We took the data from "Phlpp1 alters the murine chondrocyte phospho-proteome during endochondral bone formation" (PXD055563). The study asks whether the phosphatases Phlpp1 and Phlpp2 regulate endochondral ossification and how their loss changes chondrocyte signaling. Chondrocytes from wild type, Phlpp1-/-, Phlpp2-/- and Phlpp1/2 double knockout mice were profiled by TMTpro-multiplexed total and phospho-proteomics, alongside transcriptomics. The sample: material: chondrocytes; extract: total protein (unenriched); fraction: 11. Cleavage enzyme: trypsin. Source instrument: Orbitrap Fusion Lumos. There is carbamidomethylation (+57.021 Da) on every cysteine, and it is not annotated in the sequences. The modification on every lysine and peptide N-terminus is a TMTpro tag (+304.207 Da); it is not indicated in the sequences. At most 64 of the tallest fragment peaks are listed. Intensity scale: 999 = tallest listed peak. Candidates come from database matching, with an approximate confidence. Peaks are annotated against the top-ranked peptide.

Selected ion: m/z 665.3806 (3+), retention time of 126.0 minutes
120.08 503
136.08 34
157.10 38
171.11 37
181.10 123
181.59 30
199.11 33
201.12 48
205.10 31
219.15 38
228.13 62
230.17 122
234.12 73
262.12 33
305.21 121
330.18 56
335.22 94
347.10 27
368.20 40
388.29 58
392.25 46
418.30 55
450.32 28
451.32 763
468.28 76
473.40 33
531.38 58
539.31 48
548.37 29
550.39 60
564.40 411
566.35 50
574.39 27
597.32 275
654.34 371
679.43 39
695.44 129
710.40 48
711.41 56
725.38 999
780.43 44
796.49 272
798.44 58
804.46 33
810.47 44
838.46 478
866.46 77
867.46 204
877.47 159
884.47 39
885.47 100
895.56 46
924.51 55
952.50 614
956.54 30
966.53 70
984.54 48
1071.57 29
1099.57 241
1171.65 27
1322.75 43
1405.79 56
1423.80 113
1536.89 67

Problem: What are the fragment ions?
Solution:
- y1 +K, 451.32
- y2 +L, 564.40
- y3 +M, 695.44
- y4 +T, 796.49
- y5 +V, 895.56
- b1 +S, 392.25
- b2 +F, 539.31
- b3 +D, 654.34
- b4 +A, 725.38
- b5 +L, 838.46
- b6 +N, 952.50
- b7 +F, 1099.57
- a5, 810.47
- a6, 924.51
- a7, 1071.57
- int(VT), 201.12
- int(LN), 228.13
- int(NF-CO), 234.12
- int(NF), 262.12
- imm. F, 120.08
- cleaved tag, 305.21

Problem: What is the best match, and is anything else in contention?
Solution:
* SFDALNFVTMLK (99%)

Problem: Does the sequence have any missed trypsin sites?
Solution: No site was missed.

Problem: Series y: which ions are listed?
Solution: y1, y2, y3, y4 and y5.